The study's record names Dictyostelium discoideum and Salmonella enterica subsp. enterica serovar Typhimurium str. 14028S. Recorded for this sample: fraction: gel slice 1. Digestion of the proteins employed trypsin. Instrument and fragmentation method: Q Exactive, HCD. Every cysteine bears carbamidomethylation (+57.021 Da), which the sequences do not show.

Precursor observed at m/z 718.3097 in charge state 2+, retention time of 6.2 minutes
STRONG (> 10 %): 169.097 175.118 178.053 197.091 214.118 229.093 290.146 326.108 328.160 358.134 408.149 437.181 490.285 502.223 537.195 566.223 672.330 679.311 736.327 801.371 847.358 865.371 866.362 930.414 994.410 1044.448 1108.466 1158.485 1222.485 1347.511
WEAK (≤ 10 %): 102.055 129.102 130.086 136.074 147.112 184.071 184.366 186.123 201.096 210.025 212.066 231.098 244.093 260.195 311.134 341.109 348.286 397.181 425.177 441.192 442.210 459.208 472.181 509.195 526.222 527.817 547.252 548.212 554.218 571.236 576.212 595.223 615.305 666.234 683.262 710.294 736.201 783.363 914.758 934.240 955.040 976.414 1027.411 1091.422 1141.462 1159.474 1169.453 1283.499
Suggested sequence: VNNNEEGIEM(ox)DR [99%]
PTMs: oxidation on M10
Precursor mass error: +0.2 ppm
Backbone bonds with an ion: 10 of 11
Protein: Probable plasma membrane ATPase (patB, P54679)
Protein positions: 68-79
Organism: Dictyostelium discoideum
Residues the ladder does not order: V1-N2
Fragment matches: y1+ = 175.12, y2+ = 290.15, y3+ = 437.18, y4+ = 566.22, y5+ = 679.31, y6+ = 736.33, y7+ = 865.37, y8+ = 994.41, y9+ = 1108.47, y10+ = 1222.49, b2+ = 214.12, b3+ = 328.16, b4+ = 442.21, y4-CH4SO+ = 502.22, y4-H2O+ = 548.21, y5-CH4SO+ = 615.31, y6-CH4SO+ = 672.33, y7-CH4SO+ = 801.37, y7-H2O+ = 847.36, y8-CH4SO+ = 930.41, y8-H2O+ = 976.41, y9-NH3+ = 1091.42, b2-NH3+ = 197.09, b3-NH3+ = 311.13, b4-NH3+ = 425.18, b5-NH3+ = 554.22, b6-NH3+ = 683.26, a2+ = 186.12, internal-NN-CO = 201.10, internal-NN = 229.09, internal-NE = 244.09, internal-NNE = 358.13, internal-NNNE = 472.18, E immonium = 102.06